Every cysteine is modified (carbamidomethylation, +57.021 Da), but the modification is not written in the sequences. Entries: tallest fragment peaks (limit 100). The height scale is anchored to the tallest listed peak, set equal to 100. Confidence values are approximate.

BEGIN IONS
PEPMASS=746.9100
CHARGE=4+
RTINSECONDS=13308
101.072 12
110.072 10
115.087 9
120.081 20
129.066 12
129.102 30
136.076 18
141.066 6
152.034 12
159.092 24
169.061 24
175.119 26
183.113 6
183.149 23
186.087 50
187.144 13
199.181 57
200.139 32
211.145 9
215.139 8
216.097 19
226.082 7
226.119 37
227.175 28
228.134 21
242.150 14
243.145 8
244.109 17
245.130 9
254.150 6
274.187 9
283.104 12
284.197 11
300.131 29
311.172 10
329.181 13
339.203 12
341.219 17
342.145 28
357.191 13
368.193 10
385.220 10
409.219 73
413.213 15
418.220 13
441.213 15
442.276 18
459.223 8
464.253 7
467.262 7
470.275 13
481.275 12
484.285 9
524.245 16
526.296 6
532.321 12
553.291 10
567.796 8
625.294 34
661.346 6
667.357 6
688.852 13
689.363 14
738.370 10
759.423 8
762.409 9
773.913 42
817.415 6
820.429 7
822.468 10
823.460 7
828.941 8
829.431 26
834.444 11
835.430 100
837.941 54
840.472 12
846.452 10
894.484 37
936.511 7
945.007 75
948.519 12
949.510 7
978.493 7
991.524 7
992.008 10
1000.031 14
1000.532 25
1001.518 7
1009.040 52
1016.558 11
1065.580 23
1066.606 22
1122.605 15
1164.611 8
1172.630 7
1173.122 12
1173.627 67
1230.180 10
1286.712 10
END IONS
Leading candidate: GQNLLLTNLQTIQGILERSETETKQR picked at isotope +1
Confidence: 90%
Competing matches: n/a
Share of listed intensity explained: 41%; Bonds covered: 18 of 25; Neutral mass: 2983.611 Da (M+1 peak); Residues the ladder does not order: G1-Q2, G14-I15, L16-E17, S19-E20, T21-E22, T23-Q25
Ion assignments: 175.119 [y1+ +R], 532.321 [y4+ +TKQ], 762.409 [y6+ +TE], 978.493 [y8+ +SE], 567.796 [y9++ +R], 688.852 [y11++ +LE], 773.913 [y13++ +GI], 837.941 [y14++ +Q], 894.484 [y15++ +I], 945.007 [y16++ +T], 1009.040 [y17++ +Q], 1065.580 [y18++ +L], 1122.605 [y19++ +N], 1173.122 [y20++ +T], 186.087 [b2+ +GQ], 300.131 [b3+ +N], 413.213 [b4+ +L], 526.296 [b5+ +L], 828.941 [y14-H2O++], 829.431 [y14-NH3++], 1000.031 [y17-H2O++], 1000.532 [y17-NH3++], 1164.611 [y20-NH3++], 169.061 [b2-NH3+], 283.104 [b3-NH3+], 385.220 [a4+], 284.197 [int(GIL)], 311.172 [int(LTN-H2O)], 329.181 [int(LTN)], 341.219 [int(NLL)], 101.072 [Imm-Q], 1173.627 [y20++ isotope]

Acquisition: Sample from Homo sapiens. Sample conditions: material: primary fibroblasts; treatment: untreated control; extract: nuclear protein fraction; method: LC-MS/MS Q Exactive, data-dependent, label-free. Proteolysis was carried out with trypsin. Fragmentation = HCD.